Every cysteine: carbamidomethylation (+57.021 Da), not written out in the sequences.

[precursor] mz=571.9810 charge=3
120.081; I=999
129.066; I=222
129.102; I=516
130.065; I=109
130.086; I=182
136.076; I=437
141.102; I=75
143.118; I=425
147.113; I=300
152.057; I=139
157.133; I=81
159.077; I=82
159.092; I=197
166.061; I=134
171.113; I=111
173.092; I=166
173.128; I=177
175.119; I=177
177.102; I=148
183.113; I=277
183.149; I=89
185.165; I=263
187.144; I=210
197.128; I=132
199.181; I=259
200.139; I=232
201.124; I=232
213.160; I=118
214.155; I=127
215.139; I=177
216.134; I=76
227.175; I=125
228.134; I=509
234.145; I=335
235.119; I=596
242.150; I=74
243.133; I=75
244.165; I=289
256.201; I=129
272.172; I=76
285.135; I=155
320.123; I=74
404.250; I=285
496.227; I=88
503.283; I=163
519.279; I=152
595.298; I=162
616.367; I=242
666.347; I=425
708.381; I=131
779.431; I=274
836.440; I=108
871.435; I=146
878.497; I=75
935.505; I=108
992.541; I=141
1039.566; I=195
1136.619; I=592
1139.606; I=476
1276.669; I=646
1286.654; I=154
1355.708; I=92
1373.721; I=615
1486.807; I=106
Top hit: GAVLPHFNVLFDGLSK 99%
Formula: C81H124N20O21
Precursor error: -2.2 ppm
Explained intensity: 66%
Bonds covered: 13 of 15
Protein: Protein VAC14 homolog (Vac14, Q80WQ2)
Residues: 126-141
Observed mass: 1712.921 Da
Assigned peaks: 120.081 is imm. F; 129.066 is b2; 129.102 is y1-H2O; 130.086 is y1-NH3; 143.118 is int(AV-CO); 147.113 is y1; 171.113 is int(AV); 173.128 is int(LS-CO); 183.113 is int(LS-H2O); 185.165 is int(VL-CO); 200.139 is a3; 201.124 is int(LS); 213.160 is int(VL); 216.134 is y2-H2O; 228.134 is b3; 234.145 is y2; 235.119 is int(PH); 285.135 is int(HF); 320.123 is int(FDG); 404.250 is y4; 496.227 is int(PHFN); 519.279 is y5; 595.298 is int(PHFNV); 666.347 is y6; 708.381 is int(PHFNVL); 779.431 is y7; 836.440 is b8; 878.497 is y8; 935.505 is b9; 992.541 is y9; 1139.606 is y10; 1276.669 is y11; 1355.708 is y12-H2O; 1373.721 is y12; 1486.807 is y13

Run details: The sample material stems from Mus musculus. The study asks how deficiency of insulin-degrading enzyme (IDE) affects protein homeostasis and the unfolded protein response in pancreatic beta cells. Islets from three IDE knockout and three wild-type non-obese diabetic (NOD) mice were compared by label-free proteomics, each sample injected three times. enzyme=trypsin. The mass spectrometer was timsTOF. Fragment m/z values are singly charged equivalents where a charge could be assigned, and as recorded otherwise.